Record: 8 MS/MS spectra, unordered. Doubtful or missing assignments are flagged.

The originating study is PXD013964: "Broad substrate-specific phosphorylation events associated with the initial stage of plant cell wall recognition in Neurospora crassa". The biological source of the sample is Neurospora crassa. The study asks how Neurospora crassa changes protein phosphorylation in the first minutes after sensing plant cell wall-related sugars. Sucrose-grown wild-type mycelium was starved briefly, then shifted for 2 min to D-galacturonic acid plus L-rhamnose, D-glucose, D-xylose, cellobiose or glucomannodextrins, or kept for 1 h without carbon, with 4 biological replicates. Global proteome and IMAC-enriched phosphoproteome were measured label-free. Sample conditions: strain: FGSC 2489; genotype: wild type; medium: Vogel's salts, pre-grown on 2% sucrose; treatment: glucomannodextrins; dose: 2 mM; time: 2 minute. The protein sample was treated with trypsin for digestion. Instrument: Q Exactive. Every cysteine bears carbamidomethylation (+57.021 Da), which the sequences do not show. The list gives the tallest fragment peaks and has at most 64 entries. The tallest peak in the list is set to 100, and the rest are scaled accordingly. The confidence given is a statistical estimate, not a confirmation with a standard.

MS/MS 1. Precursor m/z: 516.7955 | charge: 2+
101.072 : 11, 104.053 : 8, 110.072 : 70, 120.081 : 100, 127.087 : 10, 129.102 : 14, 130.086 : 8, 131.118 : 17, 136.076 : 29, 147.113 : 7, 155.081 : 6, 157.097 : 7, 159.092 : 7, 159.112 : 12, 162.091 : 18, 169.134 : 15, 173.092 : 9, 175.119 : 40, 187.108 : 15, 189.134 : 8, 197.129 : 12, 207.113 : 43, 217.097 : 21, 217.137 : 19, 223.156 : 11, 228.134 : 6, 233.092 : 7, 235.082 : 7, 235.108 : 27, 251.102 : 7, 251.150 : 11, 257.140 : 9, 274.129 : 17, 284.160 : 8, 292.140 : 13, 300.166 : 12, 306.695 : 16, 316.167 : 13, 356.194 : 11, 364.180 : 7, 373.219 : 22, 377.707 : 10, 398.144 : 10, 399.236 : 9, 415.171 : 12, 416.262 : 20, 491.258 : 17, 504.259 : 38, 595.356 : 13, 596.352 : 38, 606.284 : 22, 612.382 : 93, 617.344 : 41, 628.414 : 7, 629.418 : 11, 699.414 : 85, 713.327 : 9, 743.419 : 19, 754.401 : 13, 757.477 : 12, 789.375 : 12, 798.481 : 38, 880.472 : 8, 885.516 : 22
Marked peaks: 189.134 y1, 416.262 y3, 612.382 y5, 306.695 y5^2+, 699.414 y6, 798.481 y7, 885.516 y8, 235.108 b2, 300.166 y2-NH3, 399.236 y3-NH3, 595.356 y5-NH3, 217.097 b2-H2O, 316.167 b3-H2O, 207.113 a2, 159.112 SV-CO internal, 169.134 PV-CO internal, 187.108 SV internal, 197.129 PV internal, 228.134 VQ internal, 284.160 VSP internal, 101.072 immonium Q, 120.081 immonium F
Suggested sequence: FSVSPVVQR(me)
P(correct): 0.80
Alternatives: another sequence or form - 0.20

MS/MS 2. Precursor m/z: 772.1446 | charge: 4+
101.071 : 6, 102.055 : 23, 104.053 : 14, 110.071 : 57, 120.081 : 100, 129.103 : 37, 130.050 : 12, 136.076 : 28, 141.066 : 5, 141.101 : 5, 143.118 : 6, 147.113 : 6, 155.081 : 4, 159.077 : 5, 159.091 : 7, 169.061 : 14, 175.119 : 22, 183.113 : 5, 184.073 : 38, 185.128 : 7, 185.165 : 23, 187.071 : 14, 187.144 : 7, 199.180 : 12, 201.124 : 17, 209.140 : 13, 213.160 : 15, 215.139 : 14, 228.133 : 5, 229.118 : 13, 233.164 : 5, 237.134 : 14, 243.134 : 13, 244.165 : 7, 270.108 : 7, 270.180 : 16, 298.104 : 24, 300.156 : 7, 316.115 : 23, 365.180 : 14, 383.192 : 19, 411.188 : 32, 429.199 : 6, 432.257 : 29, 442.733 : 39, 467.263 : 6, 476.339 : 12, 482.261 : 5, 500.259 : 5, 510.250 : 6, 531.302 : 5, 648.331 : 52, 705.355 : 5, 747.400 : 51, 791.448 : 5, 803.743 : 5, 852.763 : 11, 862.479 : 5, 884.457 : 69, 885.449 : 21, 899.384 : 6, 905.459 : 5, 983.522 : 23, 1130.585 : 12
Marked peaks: 175.119 y1, 432.257 y4, 648.331 y6, 747.400 y7, 884.457 y8, 442.733 y8^2+, 983.522 y9, 1130.585 y10, 803.743 y22^3+, 852.763 y23^3+, 187.071 b2, 316.115 b3, 429.199 b4, 169.061 b2-H2O, 298.104 b3-H2O, 411.188 b4-H2O, 510.250 b5-H2O, 102.055 a1, 159.077 a2, 183.113 VT-H2O internal, 185.165 LV-CO internal, 201.124 VT internal, 209.140 VH-CO internal, 213.160 LV internal, 215.139 EL-CO internal, 228.133 GVA internal, 229.118 DL internal, 237.134 VH internal, 243.134 EL internal, 300.156 GEL internal, 110.071 immonium H, 120.081 immonium F
Suggested sequence: EGELVFGVARIFASFNDTFVHVTDLSGR as its M+2 isotope
P(correct): 0.70
Alternatives: EGELVFGVARIFASFN(deam)DTFVHVTDLSGR as its M+1 isotope - 0.15
The extra dalton could be deamidation or an isotope peak.
Organism: Neurospora crassa

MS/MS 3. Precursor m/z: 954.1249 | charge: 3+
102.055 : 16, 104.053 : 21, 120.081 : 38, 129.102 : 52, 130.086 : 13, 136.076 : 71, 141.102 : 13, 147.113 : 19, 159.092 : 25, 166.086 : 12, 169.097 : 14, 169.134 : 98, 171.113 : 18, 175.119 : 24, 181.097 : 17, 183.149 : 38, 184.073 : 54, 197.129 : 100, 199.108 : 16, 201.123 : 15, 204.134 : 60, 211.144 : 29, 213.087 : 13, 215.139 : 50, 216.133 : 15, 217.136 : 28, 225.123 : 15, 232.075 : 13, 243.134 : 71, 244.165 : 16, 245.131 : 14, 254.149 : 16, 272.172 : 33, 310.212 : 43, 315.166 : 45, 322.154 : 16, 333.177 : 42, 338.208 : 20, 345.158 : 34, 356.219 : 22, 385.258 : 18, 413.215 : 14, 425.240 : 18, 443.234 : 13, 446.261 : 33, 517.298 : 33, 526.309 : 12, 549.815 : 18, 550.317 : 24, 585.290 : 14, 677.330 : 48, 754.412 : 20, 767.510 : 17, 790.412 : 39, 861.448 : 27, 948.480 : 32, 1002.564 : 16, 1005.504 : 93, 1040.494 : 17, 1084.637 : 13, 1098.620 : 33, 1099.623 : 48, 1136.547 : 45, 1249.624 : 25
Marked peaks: 147.113 y1, 204.134 y2, 333.177 y3, 446.261 y4, 517.298 y5, 677.330 y6, 790.412 y7, 861.448 y8, 948.480 y9, 1005.504 y10, 1136.547 y11, 1249.624 y12, 243.134 b2, 356.219 b3, 129.102 y1-H2O, 130.086 y1-NH3, 315.166 y3-H2O, 225.123 b2-H2O, 338.208 b3-H2O, 425.240 b4-H2O, 102.055 a1, 215.139 a2, 169.134 PV-CO internal, 171.113 TP-CO internal, 181.097 TP-H2O internal, 197.129 PV internal, 199.108 TP internal, 201.123 LS internal, 217.136 IM-CO internal, 232.075 CA internal, 245.131 IM internal, 310.212 PVI internal, 345.158 ALC internal, 104.053 immonium M, 120.081 immonium F, 136.076 immonium Y
Suggested sequence: ELLSSYGFDGDETPVIMGSALCALEGK as its M+1 isotope
P(correct): 0.99
Alternatives: none
Calculated monoisotopic mass: 2858.3354 Da; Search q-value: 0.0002; Organism: Neurospora crassa

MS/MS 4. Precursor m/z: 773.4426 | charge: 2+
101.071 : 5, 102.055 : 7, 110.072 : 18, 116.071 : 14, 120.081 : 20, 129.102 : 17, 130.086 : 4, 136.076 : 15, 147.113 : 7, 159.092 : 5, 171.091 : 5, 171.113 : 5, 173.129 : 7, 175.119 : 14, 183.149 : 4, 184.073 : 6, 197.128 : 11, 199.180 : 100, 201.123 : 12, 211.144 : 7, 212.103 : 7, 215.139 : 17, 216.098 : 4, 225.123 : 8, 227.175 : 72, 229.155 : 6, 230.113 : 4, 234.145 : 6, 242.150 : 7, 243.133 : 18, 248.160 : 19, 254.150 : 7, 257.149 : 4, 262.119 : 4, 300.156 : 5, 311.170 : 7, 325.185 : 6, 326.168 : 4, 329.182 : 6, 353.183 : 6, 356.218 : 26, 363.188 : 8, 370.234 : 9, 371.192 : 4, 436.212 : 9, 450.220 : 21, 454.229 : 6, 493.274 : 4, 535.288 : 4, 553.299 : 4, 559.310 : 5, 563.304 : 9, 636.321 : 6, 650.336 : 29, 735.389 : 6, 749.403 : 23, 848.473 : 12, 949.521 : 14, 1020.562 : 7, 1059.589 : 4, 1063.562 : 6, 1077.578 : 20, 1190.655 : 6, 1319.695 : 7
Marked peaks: no ion series assigned
Suggested sequence: no peptide assigned

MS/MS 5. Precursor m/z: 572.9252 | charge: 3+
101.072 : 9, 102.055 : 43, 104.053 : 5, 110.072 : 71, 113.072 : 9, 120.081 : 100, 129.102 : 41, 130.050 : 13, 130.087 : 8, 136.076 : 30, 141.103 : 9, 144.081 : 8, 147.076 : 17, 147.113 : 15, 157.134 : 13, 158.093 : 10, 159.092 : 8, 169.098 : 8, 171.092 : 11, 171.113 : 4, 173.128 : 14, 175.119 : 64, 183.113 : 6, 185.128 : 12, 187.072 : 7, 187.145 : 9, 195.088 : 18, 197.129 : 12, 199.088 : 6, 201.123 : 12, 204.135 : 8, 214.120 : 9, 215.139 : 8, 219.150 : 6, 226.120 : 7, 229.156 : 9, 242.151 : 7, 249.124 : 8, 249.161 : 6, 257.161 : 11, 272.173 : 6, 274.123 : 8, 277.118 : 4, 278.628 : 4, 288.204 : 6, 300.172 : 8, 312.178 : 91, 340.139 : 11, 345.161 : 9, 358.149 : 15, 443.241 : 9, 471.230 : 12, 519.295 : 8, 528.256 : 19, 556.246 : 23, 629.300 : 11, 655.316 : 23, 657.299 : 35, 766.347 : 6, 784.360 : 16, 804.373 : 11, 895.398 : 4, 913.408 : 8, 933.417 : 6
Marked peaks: no ion series assigned
Suggested sequence: not identified

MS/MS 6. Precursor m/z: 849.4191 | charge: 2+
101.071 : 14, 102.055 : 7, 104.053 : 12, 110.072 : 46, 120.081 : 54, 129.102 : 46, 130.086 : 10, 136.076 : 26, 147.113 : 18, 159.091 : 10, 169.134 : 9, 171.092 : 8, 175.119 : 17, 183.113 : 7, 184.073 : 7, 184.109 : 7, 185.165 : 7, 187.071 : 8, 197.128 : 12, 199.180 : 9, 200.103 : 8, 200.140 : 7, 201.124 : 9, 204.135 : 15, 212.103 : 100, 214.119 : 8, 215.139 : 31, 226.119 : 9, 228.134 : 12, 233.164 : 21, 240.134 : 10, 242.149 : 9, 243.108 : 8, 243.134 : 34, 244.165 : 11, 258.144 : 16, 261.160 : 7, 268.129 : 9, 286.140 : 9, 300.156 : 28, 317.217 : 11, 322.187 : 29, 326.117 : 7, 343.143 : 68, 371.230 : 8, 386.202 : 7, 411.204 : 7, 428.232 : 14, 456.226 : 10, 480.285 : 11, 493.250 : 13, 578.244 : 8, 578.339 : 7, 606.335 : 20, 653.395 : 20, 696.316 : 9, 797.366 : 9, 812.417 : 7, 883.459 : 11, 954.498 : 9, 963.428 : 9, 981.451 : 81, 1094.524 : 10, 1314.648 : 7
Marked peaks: 147.113 y1, 696.316 y5, 797.366 y6, 981.451 y8, 1094.524 y9, 261.160 b2, 129.102 y1-H2O, 130.086 y1-NH3, 258.144 y2-NH3, 386.202 y3-H2O, 963.428 y8-H2O, 233.164 a2, 268.129 PST-H2O internal, 286.140 PST internal, 343.143 PNM internal, 456.226 PNML internal, 578.244 PSTYE internal, 101.071 immonium Q, 102.055 immonium E, 104.053 immonium M, 120.081 immonium F, 136.076 immonium Y
Suggested sequence: LFPNMLPSTYEEQK as its M+1 isotope
P(correct): 0.90
Alternatives: none
Calculated monoisotopic mass: 1695.8178 Da; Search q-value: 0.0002; Organism: Neurospora crassa

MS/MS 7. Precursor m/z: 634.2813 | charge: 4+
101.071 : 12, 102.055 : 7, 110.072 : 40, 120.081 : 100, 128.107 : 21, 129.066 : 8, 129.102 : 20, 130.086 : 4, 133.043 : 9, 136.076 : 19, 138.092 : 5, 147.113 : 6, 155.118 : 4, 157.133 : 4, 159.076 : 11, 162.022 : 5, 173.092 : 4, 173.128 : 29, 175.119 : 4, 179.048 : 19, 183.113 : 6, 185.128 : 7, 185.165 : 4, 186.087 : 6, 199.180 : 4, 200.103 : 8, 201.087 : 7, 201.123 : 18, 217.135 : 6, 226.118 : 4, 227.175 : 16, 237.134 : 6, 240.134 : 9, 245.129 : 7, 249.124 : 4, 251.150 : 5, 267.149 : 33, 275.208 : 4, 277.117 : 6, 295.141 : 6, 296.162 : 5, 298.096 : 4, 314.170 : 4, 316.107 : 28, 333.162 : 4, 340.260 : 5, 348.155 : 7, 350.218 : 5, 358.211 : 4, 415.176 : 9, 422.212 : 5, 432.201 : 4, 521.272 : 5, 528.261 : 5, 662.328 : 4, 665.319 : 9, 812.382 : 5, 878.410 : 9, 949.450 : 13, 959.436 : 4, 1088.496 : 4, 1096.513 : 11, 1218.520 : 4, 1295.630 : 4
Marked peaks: 179.048 y1, 316.107 y2, 415.176 y3, 528.261 y4, 665.319 y5, 333.162 y5^2+, 812.382 y6, 1088.496 y8, 201.123 b2, 298.096 y2-H2O, 183.113 b2-H2O, 240.134 b3-H2O, 173.128 a2, 101.071 GA-CO internal, 129.066 GA internal, 159.076 TG internal, 186.087 GAG internal, 200.103 AGA internal, 237.134 VH internal, 249.124 EF-CO internal, 251.150 HL internal, 267.149 FF-CO internal, 277.117 EF internal, 295.141 FF internal, 350.218 HLV internal, 432.201 FFH internal, 102.055 immonium E, 110.072 immonium H, 120.081 immonium F, 133.043 immonium C(cam)
Suggested sequence: VTGAGADNKEDCVEEFFHLVHC
P(correct): 0.90
Alternatives: none
Calculated monoisotopic mass: 2533.1002 Da; Error: -1.6 ppm; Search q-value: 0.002; Organism: Neurospora crassa

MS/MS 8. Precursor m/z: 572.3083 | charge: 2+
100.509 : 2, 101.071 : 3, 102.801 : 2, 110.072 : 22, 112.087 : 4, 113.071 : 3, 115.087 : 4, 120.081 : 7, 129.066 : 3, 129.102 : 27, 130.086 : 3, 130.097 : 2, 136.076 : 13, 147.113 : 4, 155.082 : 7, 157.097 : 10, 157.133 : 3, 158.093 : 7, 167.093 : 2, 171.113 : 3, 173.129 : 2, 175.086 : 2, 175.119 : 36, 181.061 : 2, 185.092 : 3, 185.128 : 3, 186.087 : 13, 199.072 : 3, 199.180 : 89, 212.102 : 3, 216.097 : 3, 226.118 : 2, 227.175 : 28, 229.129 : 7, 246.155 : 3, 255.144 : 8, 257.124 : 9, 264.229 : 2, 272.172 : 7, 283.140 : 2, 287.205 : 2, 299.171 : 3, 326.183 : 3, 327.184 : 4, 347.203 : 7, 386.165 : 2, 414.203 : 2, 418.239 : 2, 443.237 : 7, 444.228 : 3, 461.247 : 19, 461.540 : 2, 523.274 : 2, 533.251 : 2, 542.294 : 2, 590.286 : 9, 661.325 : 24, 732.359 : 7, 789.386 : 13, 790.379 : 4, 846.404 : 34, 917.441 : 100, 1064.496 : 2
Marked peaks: 175.119 y1, 246.155 y2, 347.203 y3, 461.247 y4, 590.286 y5, 661.325 y6, 732.359 y7, 789.386 y8, 846.404 y9, 917.441 y10, 227.175 b2, 158.093 y1-NH3, 229.129 y2-NH3, 443.237 y4-H2O, 199.180 a2, 101.071 AG-CO internal, 129.066 AG internal, 157.133 IA-CO internal, 185.128 IA internal, 186.087 AGG internal, 216.097 NT internal, 257.124 AGGA internal, 299.171 IAGG internal, 386.165 AAQ(deam)N internal, 112.087 immonium R-NH3
Suggested sequence: LIAGGAAQ(deam)NTAR
P(correct): 0.98
Alternatives: none
Calculated monoisotopic mass: 1142.6044 Da; Error: -2.0 ppm; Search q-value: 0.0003; Organism: Neurospora crassa